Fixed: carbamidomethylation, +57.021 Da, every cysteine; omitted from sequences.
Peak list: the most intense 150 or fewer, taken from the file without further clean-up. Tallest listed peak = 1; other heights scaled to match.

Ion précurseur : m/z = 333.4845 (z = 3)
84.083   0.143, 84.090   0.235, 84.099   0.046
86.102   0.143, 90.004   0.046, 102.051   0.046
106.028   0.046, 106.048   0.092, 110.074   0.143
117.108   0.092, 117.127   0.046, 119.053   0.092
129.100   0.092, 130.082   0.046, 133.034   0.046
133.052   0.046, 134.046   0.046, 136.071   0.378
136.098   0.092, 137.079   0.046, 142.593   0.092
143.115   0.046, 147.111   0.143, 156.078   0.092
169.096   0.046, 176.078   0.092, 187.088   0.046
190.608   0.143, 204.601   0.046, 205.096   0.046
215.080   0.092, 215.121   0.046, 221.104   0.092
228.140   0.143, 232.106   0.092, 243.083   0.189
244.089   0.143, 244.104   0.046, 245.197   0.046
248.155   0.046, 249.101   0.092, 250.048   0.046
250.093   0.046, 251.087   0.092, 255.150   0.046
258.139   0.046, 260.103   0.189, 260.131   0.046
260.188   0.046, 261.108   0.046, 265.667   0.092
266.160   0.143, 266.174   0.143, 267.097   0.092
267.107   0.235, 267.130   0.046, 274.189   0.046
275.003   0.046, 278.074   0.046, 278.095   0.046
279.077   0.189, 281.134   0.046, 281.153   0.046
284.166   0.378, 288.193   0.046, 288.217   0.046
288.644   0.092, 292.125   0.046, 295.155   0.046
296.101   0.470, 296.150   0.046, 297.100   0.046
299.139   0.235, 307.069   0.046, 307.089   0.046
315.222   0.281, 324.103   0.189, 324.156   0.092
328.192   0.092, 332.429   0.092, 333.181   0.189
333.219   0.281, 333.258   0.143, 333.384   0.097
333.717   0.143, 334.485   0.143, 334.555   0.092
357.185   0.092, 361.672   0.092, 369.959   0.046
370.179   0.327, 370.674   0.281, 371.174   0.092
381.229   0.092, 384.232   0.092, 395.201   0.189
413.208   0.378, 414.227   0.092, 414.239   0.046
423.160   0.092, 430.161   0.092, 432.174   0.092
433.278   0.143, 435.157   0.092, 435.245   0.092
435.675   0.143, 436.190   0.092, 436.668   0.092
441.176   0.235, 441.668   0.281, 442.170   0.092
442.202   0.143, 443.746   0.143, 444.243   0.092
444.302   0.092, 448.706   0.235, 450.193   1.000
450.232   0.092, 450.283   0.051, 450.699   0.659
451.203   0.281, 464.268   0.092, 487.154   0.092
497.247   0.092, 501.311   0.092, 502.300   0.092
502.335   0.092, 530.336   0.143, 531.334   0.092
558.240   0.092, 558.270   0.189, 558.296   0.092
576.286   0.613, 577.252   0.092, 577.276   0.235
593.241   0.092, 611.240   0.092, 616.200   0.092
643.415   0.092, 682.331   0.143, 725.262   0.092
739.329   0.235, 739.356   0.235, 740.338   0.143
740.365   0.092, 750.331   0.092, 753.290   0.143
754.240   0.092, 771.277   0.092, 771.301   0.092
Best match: VCYYEHK - almost certain
Calculated monoisotopic mass: 997.4328 Da
Precursor mass error: -1.1 ppm
Matched intensity: 37%
Residues the ladder does not order: none
Interpreted peaks: 102.051 = imm(E), 110.074 = imm(H), 129.100 = y1-H2O, 130.082 = y1-NH3, 136.071 = imm(Y), 142.593 = y2^2, 147.111 = y1, 232.106 = a2, 260.103 = b2, 261.108 = b2 iso1, 266.160 = y2-H2O, 284.166 = y2, 288.644 = y4^2, 361.672 = y5-NH3^2, 370.179 = y5^2, 395.201 = y3-H2O, 413.208 = y3, 423.160 = b3, 430.161 = internal YEH, 441.176 = y6-H2O^2, 441.668 = y6-NH3^2, 442.170 = y6-NH3^2 iso1, 450.193 = y6^2, 450.699 = y6^2 iso1, 451.203 = y6^2 iso2, 487.154 = internal CYY, 558.270 = y4-H2O, 576.286 = y4, 616.200 = internal CYYE, 739.329 = y5, 740.338 = y5 iso1

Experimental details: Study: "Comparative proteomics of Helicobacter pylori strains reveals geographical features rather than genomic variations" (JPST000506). The sample: organism: Helicobacter pylori. The proteins had been digested by trypsin.